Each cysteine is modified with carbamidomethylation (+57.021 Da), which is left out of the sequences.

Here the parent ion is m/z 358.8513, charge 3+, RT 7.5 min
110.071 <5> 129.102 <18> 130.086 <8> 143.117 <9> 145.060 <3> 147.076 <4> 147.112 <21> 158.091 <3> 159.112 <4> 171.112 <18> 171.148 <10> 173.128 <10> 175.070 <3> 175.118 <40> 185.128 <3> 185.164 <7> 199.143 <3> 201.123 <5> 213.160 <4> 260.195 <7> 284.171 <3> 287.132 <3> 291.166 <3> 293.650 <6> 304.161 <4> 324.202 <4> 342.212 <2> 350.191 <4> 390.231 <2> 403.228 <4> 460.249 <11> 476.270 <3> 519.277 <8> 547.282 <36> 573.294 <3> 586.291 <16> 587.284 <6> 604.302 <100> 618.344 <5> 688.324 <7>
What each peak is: y1 147.112; y2 284.171; y5 573.294; y6 688.324; y1-H2O 129.102; y1-NH3 130.086; a2 159.112; H immonium 110.071
Peptide call: VSSLDTSTHK, very likely
Share of listed intensity explained: 17%
Bond coverage: 4 of 9
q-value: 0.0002
Protein: ATP-dependent RNA helicase DDX50 (DDX50, Q9BQ39)
Position in protein: 111-120
Order taken from the database: V1-L4, T6-T8

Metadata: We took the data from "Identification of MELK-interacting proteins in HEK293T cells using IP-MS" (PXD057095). The sample was sourced from Homo sapiens. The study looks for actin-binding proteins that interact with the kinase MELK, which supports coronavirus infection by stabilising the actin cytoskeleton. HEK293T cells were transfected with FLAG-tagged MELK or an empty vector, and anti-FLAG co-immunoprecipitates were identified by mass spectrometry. Conditions of this sample: strain: HEK293T; material: cell lysate; extract: anti-FLAG immunoprecipitate, 3×FLAG peptide eluate; time: 48 h after transfection. Digestion: trypsin. Instrument and fragmentation method: Q Exactive HF, HCD.